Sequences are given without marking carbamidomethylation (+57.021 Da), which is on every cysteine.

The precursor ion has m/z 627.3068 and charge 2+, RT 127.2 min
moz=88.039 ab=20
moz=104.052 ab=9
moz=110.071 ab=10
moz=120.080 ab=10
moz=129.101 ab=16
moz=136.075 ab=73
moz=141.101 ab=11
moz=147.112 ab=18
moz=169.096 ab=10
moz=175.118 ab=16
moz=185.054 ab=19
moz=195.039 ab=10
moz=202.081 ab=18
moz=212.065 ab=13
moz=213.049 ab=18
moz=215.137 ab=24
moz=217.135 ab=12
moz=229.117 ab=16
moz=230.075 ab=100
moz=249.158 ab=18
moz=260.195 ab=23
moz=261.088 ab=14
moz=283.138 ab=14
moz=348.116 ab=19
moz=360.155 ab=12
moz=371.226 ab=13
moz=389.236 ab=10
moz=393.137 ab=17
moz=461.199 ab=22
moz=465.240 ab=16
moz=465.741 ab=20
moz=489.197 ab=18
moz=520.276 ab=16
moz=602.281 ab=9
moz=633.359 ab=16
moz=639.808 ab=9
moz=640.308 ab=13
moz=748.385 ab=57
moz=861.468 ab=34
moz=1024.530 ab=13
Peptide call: DNYIDLMELK [0.99]
Molecular formula: C55H88N12O19S
Calculated monoisotopic mass: 1252.6009 Da
Intensity explained: 68%
Bond coverage: 8 of 9
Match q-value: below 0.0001
Source protein: EF-hand domain family, member D2 (EFHD2, A0A671TVG7)
Location: 102-111
Organism: Sparus aurata
Observed mass: 1252.599 Da
Fragment assignments: a1 at 88.039, imm(M) at 104.052, y1-H2O at 129.101, imm(Y) at 136.075, y1 at 147.112, a2 at 202.081, b2-H2O at 212.065, b2-NH3 at 213.049, internal ID at 229.117, b2 at 230.075, y2 at 260.195, internal ME at 261.088, internal DLM at 360.155, y3-H2O at 371.226, y3 at 389.236, b3 at 393.137, b4-NH3 at 489.197, y4 at 520.276, y5 at 633.359, y6 at 748.385, y7 at 861.468, y8 at 1024.530

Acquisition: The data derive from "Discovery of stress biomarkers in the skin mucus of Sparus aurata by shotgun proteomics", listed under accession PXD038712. Material from Sparus aurata was analysed. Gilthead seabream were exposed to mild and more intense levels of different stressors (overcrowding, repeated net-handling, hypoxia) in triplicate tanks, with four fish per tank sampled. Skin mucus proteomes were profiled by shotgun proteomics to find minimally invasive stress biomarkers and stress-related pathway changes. Conditions of this sample: material: skin mucus; treatment: hypoxia. Enzyme used for proteolysis: trypsin. The peptides were measured on Q Exactive.